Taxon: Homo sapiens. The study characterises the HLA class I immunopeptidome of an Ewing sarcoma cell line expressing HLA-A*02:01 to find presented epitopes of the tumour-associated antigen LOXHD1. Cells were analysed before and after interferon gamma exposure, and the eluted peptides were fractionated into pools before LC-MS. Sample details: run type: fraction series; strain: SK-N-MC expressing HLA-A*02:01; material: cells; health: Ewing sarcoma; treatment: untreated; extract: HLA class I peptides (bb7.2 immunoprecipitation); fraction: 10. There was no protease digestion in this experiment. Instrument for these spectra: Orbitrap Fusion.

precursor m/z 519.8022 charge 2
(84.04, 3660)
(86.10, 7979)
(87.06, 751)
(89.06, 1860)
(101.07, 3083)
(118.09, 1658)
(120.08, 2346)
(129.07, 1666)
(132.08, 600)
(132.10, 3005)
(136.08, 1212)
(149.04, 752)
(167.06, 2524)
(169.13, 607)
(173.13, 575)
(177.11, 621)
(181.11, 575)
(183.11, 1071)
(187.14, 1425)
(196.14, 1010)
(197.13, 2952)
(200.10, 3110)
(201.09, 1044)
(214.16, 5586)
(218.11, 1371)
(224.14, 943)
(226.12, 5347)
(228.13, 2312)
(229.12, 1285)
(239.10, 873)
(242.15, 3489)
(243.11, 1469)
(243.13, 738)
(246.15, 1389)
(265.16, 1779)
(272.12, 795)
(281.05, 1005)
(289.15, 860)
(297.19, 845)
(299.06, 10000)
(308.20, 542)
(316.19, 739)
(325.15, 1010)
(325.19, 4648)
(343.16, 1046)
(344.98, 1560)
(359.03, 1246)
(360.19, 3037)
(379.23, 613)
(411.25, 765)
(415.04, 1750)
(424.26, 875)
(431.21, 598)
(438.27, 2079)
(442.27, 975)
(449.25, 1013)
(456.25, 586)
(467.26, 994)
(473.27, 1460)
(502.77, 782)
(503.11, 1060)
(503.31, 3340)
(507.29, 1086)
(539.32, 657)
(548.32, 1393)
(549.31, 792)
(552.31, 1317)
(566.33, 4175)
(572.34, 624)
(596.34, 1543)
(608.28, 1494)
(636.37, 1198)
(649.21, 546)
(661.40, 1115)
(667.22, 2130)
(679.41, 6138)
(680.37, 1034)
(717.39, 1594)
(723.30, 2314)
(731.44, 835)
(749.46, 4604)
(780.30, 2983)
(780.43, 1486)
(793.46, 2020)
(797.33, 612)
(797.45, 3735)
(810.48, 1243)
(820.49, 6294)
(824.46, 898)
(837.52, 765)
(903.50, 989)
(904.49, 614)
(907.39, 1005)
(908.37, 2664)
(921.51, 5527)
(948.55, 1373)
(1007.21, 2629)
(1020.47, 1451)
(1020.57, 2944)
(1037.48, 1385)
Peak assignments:
L/I immonium 86.10
b6 679.41
a2 214.16
b8 921.51
int(PQV) 325.19
b5 566.33
y7 797.45
Q-NH3 immonium 84.04
b2 242.15
a1 101.07
y3 360.19
y2-H2O 228.13
int(IPQV) 438.27
b7 793.46
y1 118.09
y7-NH3 780.43
y4 473.27
b5-H2O 548.32
y2 246.15
int(PQVLN) 552.31
y2-NH3 229.12
b6-H2O 661.40
y3-NH3 343.16
int(PQVLNQ) 680.37
b4-H2O 449.25
b4 467.26
b8-H2O 903.50
b2-H2O 224.14
b5-NH3 549.31
N immonium 87.06
y5 572.34
b8-NH3 904.49
y4-NH3 456.25
Best candidate: QIPQVLNQV
Chance of being right: 0.99
Theoretical neutral mass: 1037.5869 Da
Precursor mass error: +2.8 ppm
Explained intensity: 41%
Bonds covered: 6 of 8
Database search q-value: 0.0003
Species: Homo sapiens
Probably mixed in: QLISPPLAQA, 2+, precursor 519.30. Ions: y2 218.11, y3 289.15, b4 442.27, b5 539.32, y6 596.34, b6 636.37, b7 749.46, b8 820.49, b9 948.55